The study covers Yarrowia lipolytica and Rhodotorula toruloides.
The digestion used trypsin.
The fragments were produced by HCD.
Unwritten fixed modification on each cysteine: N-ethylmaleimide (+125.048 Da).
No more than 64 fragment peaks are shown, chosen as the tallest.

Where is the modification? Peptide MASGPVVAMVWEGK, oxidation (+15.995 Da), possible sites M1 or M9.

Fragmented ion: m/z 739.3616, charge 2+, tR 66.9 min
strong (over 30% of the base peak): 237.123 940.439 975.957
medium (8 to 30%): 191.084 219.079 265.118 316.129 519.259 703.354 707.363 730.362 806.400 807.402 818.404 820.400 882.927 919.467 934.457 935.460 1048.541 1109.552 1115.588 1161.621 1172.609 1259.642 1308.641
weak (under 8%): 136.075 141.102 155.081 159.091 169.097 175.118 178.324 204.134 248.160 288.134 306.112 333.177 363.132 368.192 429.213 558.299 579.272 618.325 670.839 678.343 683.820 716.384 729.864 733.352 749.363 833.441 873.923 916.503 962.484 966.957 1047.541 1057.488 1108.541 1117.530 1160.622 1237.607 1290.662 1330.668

Take b2 at 219.079, y11 at 1172.609 and y12 at 1259.642: this evidence fits M1 and not M9. The peptide is M[Oxidation]ASGPVVAMVWEGK; the site is M1.

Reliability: confident, 99%
Fragment annotation: 155.081 b2-CH4SO; 159.091 imm(W); 191.084 a2; 204.134 y2; 219.079 b2; 306.112 b3; 333.177 y3; 363.132 b4; 519.259 y4; 558.299 y10²⁺; 618.325 y5; 707.363 precursor-CH4SO²⁺; 730.362 precursor-H2O²⁺; 749.363 y6; 820.400 y7; 919.467 y8; 1115.588 y10; 1172.609 y11; 1259.642 y12; 1330.668 y13